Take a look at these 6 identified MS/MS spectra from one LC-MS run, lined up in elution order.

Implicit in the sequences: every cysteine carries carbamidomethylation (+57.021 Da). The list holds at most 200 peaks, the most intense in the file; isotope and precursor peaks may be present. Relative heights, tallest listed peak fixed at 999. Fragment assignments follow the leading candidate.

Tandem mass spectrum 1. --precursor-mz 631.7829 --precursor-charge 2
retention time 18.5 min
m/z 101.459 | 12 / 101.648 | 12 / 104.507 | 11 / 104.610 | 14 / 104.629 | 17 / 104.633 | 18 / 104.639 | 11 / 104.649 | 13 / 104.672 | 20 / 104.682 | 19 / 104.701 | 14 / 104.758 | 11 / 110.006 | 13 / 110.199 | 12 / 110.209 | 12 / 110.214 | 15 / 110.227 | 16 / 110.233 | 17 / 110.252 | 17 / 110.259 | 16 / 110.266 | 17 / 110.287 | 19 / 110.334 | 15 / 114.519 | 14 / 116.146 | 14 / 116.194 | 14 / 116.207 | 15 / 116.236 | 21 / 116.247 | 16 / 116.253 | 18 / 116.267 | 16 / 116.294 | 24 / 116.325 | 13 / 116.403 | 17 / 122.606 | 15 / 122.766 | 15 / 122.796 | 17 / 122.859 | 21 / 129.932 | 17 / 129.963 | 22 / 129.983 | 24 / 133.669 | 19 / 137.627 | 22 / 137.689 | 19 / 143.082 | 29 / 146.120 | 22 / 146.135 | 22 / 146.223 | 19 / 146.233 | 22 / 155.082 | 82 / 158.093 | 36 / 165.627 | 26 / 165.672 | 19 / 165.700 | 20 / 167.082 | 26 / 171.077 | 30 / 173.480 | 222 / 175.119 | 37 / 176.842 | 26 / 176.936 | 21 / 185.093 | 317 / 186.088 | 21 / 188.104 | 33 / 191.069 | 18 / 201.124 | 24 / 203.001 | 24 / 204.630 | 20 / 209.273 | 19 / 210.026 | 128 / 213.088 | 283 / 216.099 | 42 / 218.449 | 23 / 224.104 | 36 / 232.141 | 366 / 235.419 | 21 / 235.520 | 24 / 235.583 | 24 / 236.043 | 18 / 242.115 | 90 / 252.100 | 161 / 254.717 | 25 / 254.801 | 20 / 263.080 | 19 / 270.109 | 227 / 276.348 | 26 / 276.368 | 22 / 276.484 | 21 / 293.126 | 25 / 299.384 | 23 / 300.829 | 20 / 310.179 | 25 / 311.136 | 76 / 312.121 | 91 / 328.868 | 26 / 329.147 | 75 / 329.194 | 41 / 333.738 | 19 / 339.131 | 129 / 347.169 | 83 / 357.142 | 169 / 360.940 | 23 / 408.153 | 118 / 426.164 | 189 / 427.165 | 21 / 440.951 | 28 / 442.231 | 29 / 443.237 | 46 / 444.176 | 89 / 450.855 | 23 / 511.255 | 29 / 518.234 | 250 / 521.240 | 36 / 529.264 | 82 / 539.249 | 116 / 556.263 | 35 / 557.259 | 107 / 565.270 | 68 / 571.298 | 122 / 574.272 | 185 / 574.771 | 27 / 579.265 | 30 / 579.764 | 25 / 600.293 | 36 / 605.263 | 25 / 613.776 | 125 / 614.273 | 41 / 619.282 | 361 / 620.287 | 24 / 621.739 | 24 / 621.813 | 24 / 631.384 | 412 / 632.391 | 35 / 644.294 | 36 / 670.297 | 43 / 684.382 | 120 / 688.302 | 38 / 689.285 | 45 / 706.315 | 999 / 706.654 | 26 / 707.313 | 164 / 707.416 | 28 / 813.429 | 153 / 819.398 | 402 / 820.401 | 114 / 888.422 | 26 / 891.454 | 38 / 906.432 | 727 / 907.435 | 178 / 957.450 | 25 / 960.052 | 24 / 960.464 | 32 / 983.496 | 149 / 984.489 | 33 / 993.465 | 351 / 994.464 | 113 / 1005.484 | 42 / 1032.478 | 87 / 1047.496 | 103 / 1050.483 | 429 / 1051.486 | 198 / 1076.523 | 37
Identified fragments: 175.12 -> y1, 232.14 -> y2, 347.17 -> y3, 518.23 -> y5, 619.28 -> y6, 706.32 -> y7, 819.40 -> y8, 906.43 -> y9, 993.47 -> y10, 1050.48 -> y11, 574.27 -> y12 2+, 213.09 -> b2, 270.11 -> b3, 357.14 -> b4, 444.18 -> b5, 557.26 -> b6, 644.29 -> b7, 158.09 -> y1-NH3, 688.30 -> y7-H2O, 689.29 -> y7-NH3, 888.42 -> y9-H2O, 1032.48 -> y11-H2O, 565.27 -> y12-H2O 2+, 252.10 -> b3-H2O, 339.13 -> b4-H2O, 426.16 -> b5-H2O, 539.25 -> b6-H2O, 185.09 -> a2, 242.12 -> a3, 329.15 -> a4, 529.26 -> a6, 155.08 -> internal PG, 201.12 -> internal SL, 442.23 -> internal PGSSL, 427.17 -> b5-H2O isotope, 574.77 -> y12 2+ isotope, 620.29 -> y6 isotope, 707.31 -> y7 isotope, 820.40 -> y8 isotope, 907.44 -> y9 isotope, 994.46 -> y10 isotope, 1051.49 -> y11 isotope
Matches:
  DPGSSLSTGNDGR [99%]

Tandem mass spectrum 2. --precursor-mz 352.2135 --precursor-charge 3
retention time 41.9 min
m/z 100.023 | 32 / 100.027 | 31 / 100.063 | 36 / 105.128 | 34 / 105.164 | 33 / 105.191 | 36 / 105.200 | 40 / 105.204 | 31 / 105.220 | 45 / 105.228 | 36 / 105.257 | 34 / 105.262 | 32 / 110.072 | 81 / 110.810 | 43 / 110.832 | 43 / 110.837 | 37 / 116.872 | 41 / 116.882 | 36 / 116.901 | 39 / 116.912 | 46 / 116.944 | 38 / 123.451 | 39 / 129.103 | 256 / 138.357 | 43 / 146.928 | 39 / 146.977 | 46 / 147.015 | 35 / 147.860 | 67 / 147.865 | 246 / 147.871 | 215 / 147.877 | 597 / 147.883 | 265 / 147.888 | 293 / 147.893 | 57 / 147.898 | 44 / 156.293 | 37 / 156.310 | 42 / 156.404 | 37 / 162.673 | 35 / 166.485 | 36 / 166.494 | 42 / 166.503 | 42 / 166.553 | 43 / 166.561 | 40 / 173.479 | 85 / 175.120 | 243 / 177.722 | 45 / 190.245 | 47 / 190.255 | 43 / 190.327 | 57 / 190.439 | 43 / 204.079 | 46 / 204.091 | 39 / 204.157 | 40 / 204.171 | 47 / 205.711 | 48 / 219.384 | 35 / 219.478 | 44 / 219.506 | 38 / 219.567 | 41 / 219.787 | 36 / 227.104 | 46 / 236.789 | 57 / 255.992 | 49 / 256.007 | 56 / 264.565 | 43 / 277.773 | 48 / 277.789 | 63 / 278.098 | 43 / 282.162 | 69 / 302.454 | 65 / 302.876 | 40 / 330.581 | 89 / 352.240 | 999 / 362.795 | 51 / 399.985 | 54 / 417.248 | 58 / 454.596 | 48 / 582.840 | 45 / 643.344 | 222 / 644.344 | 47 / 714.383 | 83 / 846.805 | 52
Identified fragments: 175.12 -> y1, 417.25 -> y3, 643.34 -> y5, 714.38 -> y6, 644.34 -> y5 isotope
Matches:
  IVKAPELER [90%]

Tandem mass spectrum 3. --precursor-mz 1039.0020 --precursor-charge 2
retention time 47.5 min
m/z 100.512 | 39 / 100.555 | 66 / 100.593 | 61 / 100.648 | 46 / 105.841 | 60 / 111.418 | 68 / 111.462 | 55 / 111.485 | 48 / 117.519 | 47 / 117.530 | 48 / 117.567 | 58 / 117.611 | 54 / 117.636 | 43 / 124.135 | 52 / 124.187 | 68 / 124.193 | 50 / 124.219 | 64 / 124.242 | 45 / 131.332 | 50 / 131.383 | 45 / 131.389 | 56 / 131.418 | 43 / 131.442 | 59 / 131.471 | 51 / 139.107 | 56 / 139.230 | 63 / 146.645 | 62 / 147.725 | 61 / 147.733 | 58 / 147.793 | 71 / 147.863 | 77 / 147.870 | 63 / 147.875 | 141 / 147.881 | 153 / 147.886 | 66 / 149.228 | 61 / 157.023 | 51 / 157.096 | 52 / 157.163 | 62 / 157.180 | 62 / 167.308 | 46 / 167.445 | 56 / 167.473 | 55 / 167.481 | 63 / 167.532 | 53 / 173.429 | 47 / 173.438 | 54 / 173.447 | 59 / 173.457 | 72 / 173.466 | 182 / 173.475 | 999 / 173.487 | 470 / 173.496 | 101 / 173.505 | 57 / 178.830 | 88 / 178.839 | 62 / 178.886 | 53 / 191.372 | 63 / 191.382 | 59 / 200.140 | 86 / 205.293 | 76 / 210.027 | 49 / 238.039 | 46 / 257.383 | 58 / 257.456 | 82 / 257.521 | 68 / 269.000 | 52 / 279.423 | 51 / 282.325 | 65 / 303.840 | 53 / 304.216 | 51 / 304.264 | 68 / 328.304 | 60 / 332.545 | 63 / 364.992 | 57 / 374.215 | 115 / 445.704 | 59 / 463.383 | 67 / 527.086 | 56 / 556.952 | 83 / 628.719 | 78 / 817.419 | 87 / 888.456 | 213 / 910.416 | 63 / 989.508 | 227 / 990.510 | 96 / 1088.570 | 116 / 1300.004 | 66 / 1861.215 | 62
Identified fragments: 374.22 -> y3, 817.42 -> y7, 888.46 -> y8, 989.51 -> y9, 1088.57 -> y10, 200.14 -> a2, 990.51 -> y9 isotope
Matches:
  NITSGEGGCIVTADQTVAQR [90%]

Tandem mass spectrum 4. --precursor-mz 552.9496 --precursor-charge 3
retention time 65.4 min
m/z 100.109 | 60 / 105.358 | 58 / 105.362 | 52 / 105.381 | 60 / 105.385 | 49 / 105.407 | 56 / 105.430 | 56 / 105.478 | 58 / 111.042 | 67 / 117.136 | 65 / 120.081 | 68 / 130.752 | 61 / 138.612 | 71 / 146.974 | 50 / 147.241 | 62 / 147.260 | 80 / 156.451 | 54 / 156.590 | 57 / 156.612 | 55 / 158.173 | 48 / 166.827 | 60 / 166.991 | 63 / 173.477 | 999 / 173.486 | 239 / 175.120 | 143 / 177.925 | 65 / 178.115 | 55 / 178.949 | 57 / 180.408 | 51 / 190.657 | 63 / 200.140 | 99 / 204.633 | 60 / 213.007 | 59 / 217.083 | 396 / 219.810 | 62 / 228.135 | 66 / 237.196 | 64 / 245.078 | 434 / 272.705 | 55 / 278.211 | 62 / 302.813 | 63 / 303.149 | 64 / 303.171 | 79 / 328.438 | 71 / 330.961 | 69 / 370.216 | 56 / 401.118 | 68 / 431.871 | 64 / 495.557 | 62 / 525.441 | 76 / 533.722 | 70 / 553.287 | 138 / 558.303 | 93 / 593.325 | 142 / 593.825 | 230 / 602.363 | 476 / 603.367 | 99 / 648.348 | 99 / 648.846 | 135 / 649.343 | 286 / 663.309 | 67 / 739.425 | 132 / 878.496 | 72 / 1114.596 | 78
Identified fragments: 175.12 -> y1, 602.36 -> y6, 739.43 -> y7, 370.22 -> y7 2+, 1114.60 -> y10, 593.33 -> y11 2+, 245.08 -> b2, 648.35 -> y12-H2O 2+, 648.85 -> y12-NH3 2+, 217.08 -> a2, 120.08 -> imm. F, 603.37 -> y6 isotope
Matches:
  DEVQAFDLHGTAVVR [90%]

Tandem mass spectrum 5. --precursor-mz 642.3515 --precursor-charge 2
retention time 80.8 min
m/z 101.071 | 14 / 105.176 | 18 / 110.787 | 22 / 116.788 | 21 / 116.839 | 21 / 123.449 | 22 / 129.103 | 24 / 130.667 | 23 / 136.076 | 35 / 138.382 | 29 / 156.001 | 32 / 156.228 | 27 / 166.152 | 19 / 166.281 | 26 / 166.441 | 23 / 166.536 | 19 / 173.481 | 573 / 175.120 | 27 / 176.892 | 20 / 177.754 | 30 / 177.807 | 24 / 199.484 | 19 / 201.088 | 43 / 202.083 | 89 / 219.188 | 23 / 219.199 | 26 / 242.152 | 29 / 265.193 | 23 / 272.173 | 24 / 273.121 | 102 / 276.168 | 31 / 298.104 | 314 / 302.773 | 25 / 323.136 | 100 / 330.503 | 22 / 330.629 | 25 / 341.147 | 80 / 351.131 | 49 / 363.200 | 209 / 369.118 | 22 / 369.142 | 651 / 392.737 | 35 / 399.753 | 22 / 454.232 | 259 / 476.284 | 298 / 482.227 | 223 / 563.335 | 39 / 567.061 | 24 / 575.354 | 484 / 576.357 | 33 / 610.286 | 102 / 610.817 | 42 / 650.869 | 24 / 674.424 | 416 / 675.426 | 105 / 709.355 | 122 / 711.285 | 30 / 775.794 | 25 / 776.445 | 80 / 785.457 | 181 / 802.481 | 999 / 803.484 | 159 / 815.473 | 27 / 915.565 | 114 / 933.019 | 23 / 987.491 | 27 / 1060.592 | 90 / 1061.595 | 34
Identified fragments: 175.12 -> y1, 276.17 -> y2, 363.20 -> y3, 476.28 -> y4, 575.35 -> y5, 674.42 -> y6, 802.48 -> y7, 915.57 -> y8, 298.10 -> b3, 369.14 -> b4, 482.23 -> b5, 610.29 -> b6, 709.36 -> b7, 785.46 -> y7-NH3, 392.74 -> y7-H2O 2+, 351.13 -> b4-H2O, 341.15 -> a4, 454.23 -> a5, 201.09 -> internal EA, 242.15 -> internal IQ, 101.07 -> imm. Q, 576.36 -> y5 isotope, 675.43 -> y6 isotope, 803.48 -> y7 isotope
Matches:
  [-17.0265]-QGEAIQVVLSTR [99%]
Probable co-eluting peptide: SNAM[+15.9949]LVACGGAVNVYKPR/3 at m/z 641.66, with 202.08 -> b2, 272.17 -> y2, 273.12 -> b3, 563.34 -> y4, 776.45 -> y6, 1060.59 -> y10

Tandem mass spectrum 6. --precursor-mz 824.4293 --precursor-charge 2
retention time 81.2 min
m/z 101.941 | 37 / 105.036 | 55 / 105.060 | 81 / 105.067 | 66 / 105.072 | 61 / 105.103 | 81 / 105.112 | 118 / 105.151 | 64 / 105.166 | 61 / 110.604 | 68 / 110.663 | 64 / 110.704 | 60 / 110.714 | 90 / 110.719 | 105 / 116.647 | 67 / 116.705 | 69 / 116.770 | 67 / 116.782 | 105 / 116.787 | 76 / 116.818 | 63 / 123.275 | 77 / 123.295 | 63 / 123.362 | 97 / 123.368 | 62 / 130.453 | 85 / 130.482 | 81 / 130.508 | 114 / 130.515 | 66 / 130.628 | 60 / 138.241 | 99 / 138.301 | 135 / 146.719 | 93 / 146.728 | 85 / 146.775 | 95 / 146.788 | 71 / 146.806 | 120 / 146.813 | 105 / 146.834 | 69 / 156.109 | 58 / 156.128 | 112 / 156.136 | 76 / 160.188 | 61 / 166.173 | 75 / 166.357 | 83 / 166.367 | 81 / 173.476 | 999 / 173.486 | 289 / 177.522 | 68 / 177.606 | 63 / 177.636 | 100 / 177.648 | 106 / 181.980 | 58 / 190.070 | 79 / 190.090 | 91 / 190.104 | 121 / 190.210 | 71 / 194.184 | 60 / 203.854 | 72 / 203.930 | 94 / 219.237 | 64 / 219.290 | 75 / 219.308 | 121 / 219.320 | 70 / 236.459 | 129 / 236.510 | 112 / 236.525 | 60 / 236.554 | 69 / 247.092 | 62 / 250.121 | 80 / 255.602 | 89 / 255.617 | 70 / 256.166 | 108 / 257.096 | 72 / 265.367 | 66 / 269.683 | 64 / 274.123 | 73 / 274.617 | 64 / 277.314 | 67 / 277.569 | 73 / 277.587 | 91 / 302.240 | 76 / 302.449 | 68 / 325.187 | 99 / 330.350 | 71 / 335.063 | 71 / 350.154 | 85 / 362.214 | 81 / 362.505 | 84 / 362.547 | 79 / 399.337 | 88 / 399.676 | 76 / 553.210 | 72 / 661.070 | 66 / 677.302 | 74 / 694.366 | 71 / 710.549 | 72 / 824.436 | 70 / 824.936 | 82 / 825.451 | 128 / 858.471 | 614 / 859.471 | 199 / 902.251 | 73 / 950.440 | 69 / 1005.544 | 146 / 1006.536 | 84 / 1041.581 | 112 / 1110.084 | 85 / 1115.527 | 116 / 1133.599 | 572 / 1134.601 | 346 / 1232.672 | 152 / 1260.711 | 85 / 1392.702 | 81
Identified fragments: 858.47 -> y8, 1005.54 -> y9, 1133.60 -> y11, 1232.67 -> y12, 1392.70 -> y13, 256.17 -> b3, 824.44 -> precursor 2+, 824.94 -> precursor 2+ isotope, 859.47 -> y8 isotope, 1134.60 -> y11 isotope
Matches:
  AALCVGAFPLDNSGKK [90%]

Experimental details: Source organism: Nitratidesulfovibrio vulgaris str. Hildenborough. Sample conditions: strain: Hildenborough DSM 644; material: whole cell pellet; treatment: no sulfamethoxazole; dose: 0 µM; medium: hydrogen, acetate, sulfate; time: day 31, late stationary phase; extract: tryptic digest of crude extract. Proteolysis was carried out with trypsin. The spectra come from Orbitrap Fusion, and fragmentation was by HCD.